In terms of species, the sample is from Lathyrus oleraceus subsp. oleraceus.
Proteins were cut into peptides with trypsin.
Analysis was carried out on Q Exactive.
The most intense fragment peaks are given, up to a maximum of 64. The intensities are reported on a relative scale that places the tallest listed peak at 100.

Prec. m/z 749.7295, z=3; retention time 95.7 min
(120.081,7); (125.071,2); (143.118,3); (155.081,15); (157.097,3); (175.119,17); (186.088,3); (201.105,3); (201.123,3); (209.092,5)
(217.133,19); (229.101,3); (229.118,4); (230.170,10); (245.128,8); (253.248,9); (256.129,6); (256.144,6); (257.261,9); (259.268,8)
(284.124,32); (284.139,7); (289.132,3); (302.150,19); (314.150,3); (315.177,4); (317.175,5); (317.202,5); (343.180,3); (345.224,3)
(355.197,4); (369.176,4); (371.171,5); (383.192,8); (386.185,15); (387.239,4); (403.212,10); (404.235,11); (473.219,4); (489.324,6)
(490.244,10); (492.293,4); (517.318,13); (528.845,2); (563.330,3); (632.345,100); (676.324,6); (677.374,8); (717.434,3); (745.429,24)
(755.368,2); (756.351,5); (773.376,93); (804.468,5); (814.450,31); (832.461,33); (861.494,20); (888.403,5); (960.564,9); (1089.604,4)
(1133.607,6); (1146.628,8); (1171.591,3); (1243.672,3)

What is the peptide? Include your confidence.
[TMT6plex]-SSIDISPFGLLDPWSPMR
Probability correct: 99%

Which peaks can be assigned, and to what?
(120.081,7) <Imm-F>; (125.071,2) <n/a>; (143.118,3) <n/a>; (155.081,15) <n/a>; (157.097,3) <n/a>; (175.119,17) <y1>; (186.088,3) <n/a>; (201.105,3) <PM-CO internal>; (201.123,3) <SI internal>; (209.092,5) <n/a>
(217.133,19) <PF-CO internal>; (229.101,3) <PM internal>; (229.118,4) <ID internal>; (230.170,10) <cleaved tag>; (245.128,8) <PF internal>; (253.248,9) <n/a>; (256.129,6) <n/a>; (256.144,6) <PW-CO internal>; (257.261,9) <n/a>; (259.268,8) <n/a>
(284.124,32) <n/a>; (284.139,7) <PW internal>; (289.132,3) <y2-NH3>; (302.150,19) <PFG internal>; (314.150,3) <n/a>; (315.177,4) <n/a>; (317.175,5) <n/a>; (317.202,5) <b1>; (343.180,3) <n/a>; (345.224,3) <n/a>
(355.197,4) <n/a>; (369.176,4) <n/a>; (371.171,5) <PWS internal>; (383.192,8) <n/a>; (386.185,15) <y3-NH3>; (387.239,4) <n/a>; (403.212,10) <y3>; (404.235,11) <b2>; (473.219,4) <y4-NH3>; (489.324,6) <a3>
(490.244,10) <y4>; (492.293,4) <n/a>; (517.318,13) <b3>; (528.845,2) <n/a>; (563.330,3) <n/a>; (632.345,100) <b4>; (676.324,6) <y5>; (677.374,8) <n/a>; (717.434,3) <a5>; (745.429,24) <b5>
(755.368,2) <y6-H2O>; (756.351,5) <y6-NH3>; (773.376,93) <y6>; (804.468,5) <a6>; (814.450,31) <b6-H2O>; (832.461,33) <b6>; (861.494,20) <n/a>; (888.403,5) <y7>; (960.564,9) <n/a>; (1089.604,4) <n/a>
(1133.607,6) <b9>; (1146.628,8) <n/a>; (1171.591,3) <y10>; (1243.672,3) <n/a>

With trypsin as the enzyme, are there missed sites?
No.